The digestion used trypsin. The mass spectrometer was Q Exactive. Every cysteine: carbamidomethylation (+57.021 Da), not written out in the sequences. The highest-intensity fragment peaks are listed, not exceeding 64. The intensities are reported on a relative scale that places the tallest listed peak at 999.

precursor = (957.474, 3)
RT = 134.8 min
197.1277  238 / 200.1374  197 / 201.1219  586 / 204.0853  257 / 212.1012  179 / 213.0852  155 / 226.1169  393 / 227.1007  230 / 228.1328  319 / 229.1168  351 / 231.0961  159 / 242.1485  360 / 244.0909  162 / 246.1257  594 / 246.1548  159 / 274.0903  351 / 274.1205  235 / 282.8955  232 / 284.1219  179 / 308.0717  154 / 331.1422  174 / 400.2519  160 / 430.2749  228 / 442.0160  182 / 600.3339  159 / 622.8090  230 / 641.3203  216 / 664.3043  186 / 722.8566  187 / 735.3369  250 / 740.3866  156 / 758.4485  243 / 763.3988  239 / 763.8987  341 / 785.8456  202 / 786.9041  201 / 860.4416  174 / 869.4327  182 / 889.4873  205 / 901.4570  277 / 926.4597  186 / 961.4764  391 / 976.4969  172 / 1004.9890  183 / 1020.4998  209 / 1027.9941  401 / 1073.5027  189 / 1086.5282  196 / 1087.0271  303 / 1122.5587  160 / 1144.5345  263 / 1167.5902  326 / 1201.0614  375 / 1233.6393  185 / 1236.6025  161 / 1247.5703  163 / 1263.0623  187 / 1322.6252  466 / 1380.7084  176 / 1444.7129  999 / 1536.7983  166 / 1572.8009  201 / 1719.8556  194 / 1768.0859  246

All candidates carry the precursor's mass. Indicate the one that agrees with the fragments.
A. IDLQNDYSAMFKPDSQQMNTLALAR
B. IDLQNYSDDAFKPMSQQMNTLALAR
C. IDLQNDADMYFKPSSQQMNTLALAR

A (IDLQNDYSAMFKPDSQQMNTLALAR). Matching the b and y ions to the spectrum gives 14 for A, 7 for B and 7 for C.

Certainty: high
Peak assignments:
- 1444.7129: y13
- 201.1219: a2
- 961.4764: y17^2
- 1201.0614: y21^2
- 229.1168: b2
- 1087.0271: y19^2 isotope
- 758.4485: y7
- 430.2749: y4
- 889.4873: y8
- 786.9041: y14^2
- 1572.8009: y14
- 1086.5282: y19^2
- 722.8566: y13^2
- 1004.9890: y18^2
- 860.4416: y15^2
- 1247.5703: b22-H2O^2
- 246.1548: y2